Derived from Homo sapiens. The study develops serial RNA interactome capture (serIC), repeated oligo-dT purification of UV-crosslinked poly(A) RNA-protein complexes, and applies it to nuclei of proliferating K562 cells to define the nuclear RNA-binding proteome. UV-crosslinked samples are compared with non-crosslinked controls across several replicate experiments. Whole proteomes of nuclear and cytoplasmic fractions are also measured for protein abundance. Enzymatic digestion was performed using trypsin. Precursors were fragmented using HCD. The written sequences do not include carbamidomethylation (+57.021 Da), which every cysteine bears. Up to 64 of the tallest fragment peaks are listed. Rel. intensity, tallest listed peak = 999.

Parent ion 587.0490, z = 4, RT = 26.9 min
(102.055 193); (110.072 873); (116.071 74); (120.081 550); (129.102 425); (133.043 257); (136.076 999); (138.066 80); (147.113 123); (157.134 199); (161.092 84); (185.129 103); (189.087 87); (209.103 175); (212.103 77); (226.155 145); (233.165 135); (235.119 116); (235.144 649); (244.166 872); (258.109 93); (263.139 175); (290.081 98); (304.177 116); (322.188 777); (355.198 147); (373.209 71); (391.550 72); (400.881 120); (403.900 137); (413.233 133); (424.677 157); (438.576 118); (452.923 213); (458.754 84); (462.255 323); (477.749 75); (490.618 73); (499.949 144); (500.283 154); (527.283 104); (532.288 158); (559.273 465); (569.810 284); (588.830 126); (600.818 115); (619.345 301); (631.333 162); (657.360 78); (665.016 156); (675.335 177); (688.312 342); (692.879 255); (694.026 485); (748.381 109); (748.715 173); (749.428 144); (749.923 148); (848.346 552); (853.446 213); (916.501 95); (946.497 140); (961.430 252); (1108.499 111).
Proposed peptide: LAHPNKPKDHVFLCEGEEPK (high, 99%)
Modified residues: only the fixed ones | Elemental formula: C104H161N29O31S | Protein: Jupiter microtubule associated homolog 2 (JPT2, Q9H910) | Protein positions: 105-124 | Protein's organism: Homo sapiens | Measured neutral mass: 2344.167 Da
Explained peaks:
(102.055 193) "imm E"; (110.072 873) "imm H"; (116.071 74) "?"; (120.081 550) "imm F"; (129.102 425) "y1-H2O"; (133.043 257) "imm C(cam)"; (136.076 999) "?"; (138.066 80) "?"; (147.113 123) "y1"; (157.134 199) "a2"; (161.092 84) "?"; (185.129 103) "b2"; (189.087 87) "?"; (209.103 175) "int AH"; (212.103 77) "int PN"; (226.155 145) "y2-H2O"; (233.165 135) "?"; (235.119 116) "int HP"; (235.144 649) "?"; (244.166 872) "y2"; (258.109 93) "?"; (263.139 175) "?"; (290.081 98) "int CE"; (304.177 116) "b3-H2O"; (322.188 777) "b3"; (355.198 147) "y3-H2O"; (373.209 71) "y3"; (391.550 72) "?"; (400.881 120) "?"; (403.900 137) "?"; (413.233 133) "b11^3"; (424.677 157) "y7^2"; (438.576 118) "?"; (452.923 213) "?"; (458.754 84) "?"; (462.255 323) "b12^3"; (477.749 75) "?"; (490.618 73) "?"; (499.949 144) "b13^3"; (500.283 154) "b13^3 13C"; (527.283 104) "?"; (532.288 158) "?"; (559.273 465) "y5"; (569.810 284) "b10^2"; (588.830 126) "?"; (600.818 115) "?"; (619.345 301) "b11^2"; (631.333 162) "?"; (657.360 78) "?"; (665.016 156) "?"; (675.335 177) "y17^3"; (688.312 342) "y6"; (692.879 255) "b12^2"; (694.026 485) "?"; (748.381 109) "?"; (748.715 173) "?"; (749.428 144) "b13^2"; (749.923 148) "?"; (848.346 552) "y7"; (853.446 213) "?"; (916.501 95) "?"; (946.497 140) "?"; (961.430 252) "y8"; (1108.499 111) "y9".